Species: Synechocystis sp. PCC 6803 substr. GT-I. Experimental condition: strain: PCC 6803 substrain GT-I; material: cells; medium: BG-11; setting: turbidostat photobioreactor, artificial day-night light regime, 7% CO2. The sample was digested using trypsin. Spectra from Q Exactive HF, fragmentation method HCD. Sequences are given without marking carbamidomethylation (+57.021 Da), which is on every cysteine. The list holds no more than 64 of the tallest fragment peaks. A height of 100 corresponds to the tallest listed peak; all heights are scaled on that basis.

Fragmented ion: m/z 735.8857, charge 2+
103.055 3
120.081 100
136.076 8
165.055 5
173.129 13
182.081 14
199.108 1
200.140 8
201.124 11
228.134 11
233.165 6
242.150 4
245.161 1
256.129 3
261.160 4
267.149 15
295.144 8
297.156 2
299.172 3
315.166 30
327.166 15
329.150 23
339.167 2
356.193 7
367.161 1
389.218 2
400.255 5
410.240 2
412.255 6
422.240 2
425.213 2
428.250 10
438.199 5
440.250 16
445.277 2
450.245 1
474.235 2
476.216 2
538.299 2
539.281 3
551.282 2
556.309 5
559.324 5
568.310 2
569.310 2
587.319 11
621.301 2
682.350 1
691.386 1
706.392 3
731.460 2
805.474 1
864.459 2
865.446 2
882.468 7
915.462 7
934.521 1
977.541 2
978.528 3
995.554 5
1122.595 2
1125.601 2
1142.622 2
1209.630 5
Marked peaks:
- y1 +Y, 182.081
- y2 +F, 329.150
- y3 +F, 476.216
- y8, 915.462
- b2 +SI, 201.124
- b3 +N, 315.166
- b4 +L, 428.250
- b5 +Q, 556.309
- b9, 882.468
- b10 +I, 995.554
- b11 +F, 1142.622
- b3-H2O, 297.156
- b4-H2O, 410.240
- b5-H2O, 538.299
- b5-NH3, 539.281
- b9-H2O, 864.459
- b9-NH3, 865.446
- b10-H2O, 977.541
- b10-NH3, 978.528
- b11-NH3, 1125.601
- a2, 173.129
- a4, 400.255
- int PT, 199.108
- int IN-CO, 200.140
- int IN, 228.134
- int IF-CO, 233.165
- int LQ, 242.150
- int PTG, 256.129
- int IF, 261.160
- int FF-CO, 267.149
- int FF, 295.144
- int QPT, 327.166
- int NLQ, 356.193
- int GAIF, 389.218
- int LQPT, 440.250
- int PTGAIF, 587.319
- Imm-F, 120.081
- Imm-Y, 136.076
What it could be: {"SINLQPTGAIFFY": 0.99}
Mods: none; Formula: C71H103N15O19; Precursor error: +0.9 ppm; Explained intensity: 85%; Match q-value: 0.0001; From protein: Sll0293 protein (sll0293, Q55547); Position in protein: 158-170; Protein's organism: Synechocystis sp.; Neutral mass: 1469.757 Da; Order taken from the database: S1-I2, P6-A9